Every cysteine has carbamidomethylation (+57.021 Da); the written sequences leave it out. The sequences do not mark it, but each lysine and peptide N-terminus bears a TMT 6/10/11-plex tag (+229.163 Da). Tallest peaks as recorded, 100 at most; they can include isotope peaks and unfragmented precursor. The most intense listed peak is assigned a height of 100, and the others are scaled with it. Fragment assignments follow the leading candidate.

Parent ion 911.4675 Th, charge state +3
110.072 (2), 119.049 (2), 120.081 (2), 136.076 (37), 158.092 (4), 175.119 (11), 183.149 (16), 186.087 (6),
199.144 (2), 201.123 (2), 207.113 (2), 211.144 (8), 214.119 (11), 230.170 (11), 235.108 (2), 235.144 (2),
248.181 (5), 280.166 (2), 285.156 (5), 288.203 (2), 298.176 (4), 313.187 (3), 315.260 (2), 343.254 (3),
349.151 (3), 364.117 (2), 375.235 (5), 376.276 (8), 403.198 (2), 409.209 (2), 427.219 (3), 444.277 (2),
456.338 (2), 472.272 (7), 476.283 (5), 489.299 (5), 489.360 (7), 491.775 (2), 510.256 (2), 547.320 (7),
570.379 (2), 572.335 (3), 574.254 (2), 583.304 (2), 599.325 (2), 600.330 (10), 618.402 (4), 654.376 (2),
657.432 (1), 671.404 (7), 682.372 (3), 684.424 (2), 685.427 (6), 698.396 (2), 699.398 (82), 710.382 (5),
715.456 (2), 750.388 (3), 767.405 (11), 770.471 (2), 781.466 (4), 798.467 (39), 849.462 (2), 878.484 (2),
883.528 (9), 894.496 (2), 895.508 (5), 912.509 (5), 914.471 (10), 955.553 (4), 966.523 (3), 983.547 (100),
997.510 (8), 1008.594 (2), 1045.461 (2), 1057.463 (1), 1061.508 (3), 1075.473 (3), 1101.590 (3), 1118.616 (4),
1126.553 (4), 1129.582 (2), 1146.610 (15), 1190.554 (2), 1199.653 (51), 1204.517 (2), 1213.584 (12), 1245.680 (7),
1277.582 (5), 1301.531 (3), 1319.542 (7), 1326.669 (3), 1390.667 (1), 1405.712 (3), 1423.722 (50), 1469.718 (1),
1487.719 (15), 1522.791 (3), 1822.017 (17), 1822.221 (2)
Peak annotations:
y1 +R 175.119
y2 +L 288.203
y3 +S 375.235
y4 +T 476.283
y5 +A 547.320
y6 +Y 710.382
y7 +G 767.405
y8 +F 914.471
y9 +M(ox) 1061.508
y10 +E 1190.554
y11 +S 1277.582
y12 +L 1390.667
y13 +P 1487.719
b3 +GNA 472.272
b4 +Q 600.330
b5 +V 699.398
b6 +V 798.467
b8 +NA 983.547
b9 +Y 1146.610
b10 +V 1245.680
y1-NH3 158.092
y9-CH4SO 997.510
y10-CH4SO 1126.553
y11-CH4SO 1213.584
y12-CH4SO 1326.669
y13-CH4SO 1423.722
y13-H2O 1469.718
y14-CH4SO 1522.791
b4-NH3 583.304
b5-NH3 682.372
b7-H2O 894.496
b8-NH3 966.523
b9-NH3 1129.582
a3 444.277
a4 572.335
a5 671.404
a6 770.471
a8 955.553
a9 1118.616
PL-CO internal 183.149
NA internal 186.087
VV internal 199.144
LS internal 201.123
AY-CO internal 207.113
PL internal 211.144
VN internal 214.119
AY internal 235.108
PLS-H2O internal 280.166
VNA internal 285.156
PLS internal 298.176
VVN internal 313.187
NAY internal 349.151
SEM(ox) internal 364.117
PLSE internal 427.219
PLSEM(ox) internal 574.254
immonium F 120.081
immonium Y 136.076
tag ion 230.170
Likeliest peptide: GNAQVVNAYVPLSEM(ox)FGYATSLR
Match probability: 99%
Modifications: oxidation on M15; Formula: C119[13C]4H191N30[15N]O37S; Monoisotopic mass: 2731.3842 Da; Explained intensity: 75%; Bond coverage: 19 of 22; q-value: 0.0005; Precursor neutral mass: 2731.381 Da

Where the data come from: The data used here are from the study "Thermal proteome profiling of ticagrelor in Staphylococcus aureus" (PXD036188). Species sampled: Staphylococcus aureus. The sample: tmt mix: ticagrelor doses and temperatures (2D thermal proteome profiling). Digestion protease: trypsin. Acquisition was done on Q Exactive.